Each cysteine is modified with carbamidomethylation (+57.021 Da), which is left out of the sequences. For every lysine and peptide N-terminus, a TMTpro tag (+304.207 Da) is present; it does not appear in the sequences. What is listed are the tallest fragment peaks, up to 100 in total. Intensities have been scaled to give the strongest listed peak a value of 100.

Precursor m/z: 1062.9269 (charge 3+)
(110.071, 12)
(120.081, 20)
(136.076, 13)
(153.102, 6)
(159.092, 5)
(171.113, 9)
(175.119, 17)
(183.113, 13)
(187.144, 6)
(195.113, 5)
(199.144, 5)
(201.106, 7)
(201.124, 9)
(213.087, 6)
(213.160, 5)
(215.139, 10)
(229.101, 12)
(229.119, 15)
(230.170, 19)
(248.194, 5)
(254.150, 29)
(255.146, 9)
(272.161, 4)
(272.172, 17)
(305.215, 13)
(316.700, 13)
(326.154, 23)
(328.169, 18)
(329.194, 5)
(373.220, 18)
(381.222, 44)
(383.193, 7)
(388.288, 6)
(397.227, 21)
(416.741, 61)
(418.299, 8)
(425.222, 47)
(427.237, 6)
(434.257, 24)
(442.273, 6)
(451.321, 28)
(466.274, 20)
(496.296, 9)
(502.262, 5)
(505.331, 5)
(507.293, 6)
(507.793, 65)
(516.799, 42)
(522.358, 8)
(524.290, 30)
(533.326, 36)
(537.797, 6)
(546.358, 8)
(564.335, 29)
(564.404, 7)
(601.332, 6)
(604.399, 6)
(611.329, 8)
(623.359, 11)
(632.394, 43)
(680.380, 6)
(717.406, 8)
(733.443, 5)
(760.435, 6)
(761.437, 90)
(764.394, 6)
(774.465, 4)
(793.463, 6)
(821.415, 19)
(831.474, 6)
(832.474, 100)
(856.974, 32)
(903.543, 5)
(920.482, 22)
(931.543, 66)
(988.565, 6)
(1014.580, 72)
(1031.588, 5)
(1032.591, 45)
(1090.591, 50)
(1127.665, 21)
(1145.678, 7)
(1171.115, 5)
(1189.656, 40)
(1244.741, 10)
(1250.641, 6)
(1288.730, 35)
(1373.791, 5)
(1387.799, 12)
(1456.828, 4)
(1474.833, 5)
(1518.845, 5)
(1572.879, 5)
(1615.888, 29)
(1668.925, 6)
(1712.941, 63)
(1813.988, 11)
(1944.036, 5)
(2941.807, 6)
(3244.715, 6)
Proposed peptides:
1. EVVEAVTIVETPPMVVVGIVGYVETPR (99%)
Precursor error: +0.2 ppm
Intensity explained: 69%
Bonds covered: 25 of 26
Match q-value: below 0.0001
Neutral mass: 3185.759 Da
Order not shown by the fragments: G18-I19
Marked peaks:
136.08,imm(Y)
171.11,internal AV
175.12,y1
183.11,internal VT-H2O
187.14,internal TI-CO
195.11,internal PP
199.14,internal VV
201.11,internal PM-CO
201.12,internal VT
213.16,internal IV
215.14,internal TI
229.10,internal PM
229.12,internal VE
254.15,internal AVT-H2O
255.15,y2-NH3
272.16,internal AVT
272.17,y2
305.22,cleaved tag
326.15,internal PPM
328.17,internal PMV
373.22,y3
425.22,internal PPMV
427.24,internal PMVV
434.26,b1
502.26,y4
505.33,a2
524.29,internal PPMVV
533.33,b2
601.33,y5
604.40,a3
623.36,internal PPMVVV
632.39,b3
733.44,a4
761.44,b4
764.39,y6
821.42,y7
832.47,b5
856.97,y16++
903.54,a6
920.48,y8
931.54,b6
1014.58,b7-H2O
1032.59,b7
1090.59,y10
1127.67,b8-H2O
1145.68,b8
1189.66,y11
1244.74,b9
1288.73,y12
1373.79,b10
1387.80,y13
1456.83,b11-H2O
1474.83,b11
1518.85,y14
1615.89,y15
1668.93,b13
1712.94,y16
1813.99,y17

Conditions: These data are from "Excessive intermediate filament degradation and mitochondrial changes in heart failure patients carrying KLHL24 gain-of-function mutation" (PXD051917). This one is from Homo sapiens. Protease used: trypsin. Which instrument and fragmentation? Orbitrap Exploris 480 and HCD.